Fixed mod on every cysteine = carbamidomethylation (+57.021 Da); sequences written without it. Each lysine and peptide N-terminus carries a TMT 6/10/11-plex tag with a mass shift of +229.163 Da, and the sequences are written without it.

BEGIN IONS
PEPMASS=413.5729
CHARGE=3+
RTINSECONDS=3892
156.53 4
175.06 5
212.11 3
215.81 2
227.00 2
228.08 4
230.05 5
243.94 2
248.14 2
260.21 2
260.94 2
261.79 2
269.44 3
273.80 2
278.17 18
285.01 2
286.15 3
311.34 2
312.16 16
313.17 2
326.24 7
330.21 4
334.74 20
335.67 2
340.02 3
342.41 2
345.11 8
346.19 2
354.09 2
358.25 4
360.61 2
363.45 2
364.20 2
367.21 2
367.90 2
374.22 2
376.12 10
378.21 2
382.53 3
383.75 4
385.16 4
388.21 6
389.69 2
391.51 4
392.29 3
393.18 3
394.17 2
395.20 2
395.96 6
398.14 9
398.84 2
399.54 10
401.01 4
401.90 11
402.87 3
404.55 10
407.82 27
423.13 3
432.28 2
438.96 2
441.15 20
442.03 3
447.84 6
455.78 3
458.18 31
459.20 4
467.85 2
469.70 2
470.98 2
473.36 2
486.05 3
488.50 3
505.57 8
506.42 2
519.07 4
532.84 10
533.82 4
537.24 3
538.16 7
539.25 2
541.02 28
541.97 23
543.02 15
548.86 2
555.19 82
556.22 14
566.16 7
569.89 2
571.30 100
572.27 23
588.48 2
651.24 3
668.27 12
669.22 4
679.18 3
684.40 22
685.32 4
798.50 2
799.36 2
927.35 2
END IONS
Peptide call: DLLINEHR [highly likely]
Precursor error: -1.1 ppm
Bond coverage: 7 of 7
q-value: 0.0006
Ion assignments: 571.30: b3 | 555.19: y4 | 458.18: b2 | 407.82: prec-H2O+++ | 572.27: b3 13C | 684.40: b4 | 441.15: y3 | 334.74: y5++ | 278.17: y4++ | 312.16: y2 | 556.22: y4 13C | 668.27: y5 | 532.84: b7++ | 399.54: b5++ | 345.11: b1 | 447.84: y7++ | 175.06: y1 | 685.32: b4 13C | 459.20: b2 13C | 669.22: y5 13C | 423.13: y3-H2O | 442.03: y3 13C | 798.50: b5

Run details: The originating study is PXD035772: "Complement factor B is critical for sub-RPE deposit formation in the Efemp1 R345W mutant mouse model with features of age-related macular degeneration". The biological material was derived from Mus musculus. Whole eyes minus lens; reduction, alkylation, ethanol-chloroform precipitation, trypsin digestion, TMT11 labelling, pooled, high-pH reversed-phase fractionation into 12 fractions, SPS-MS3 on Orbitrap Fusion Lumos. The peptides result from digestion with trypsin. Instrument and fragmentation method: Orbitrap Fusion Lumos, CID. Low-resolution MS/MS; allow 0.5 m/z on fragment masses.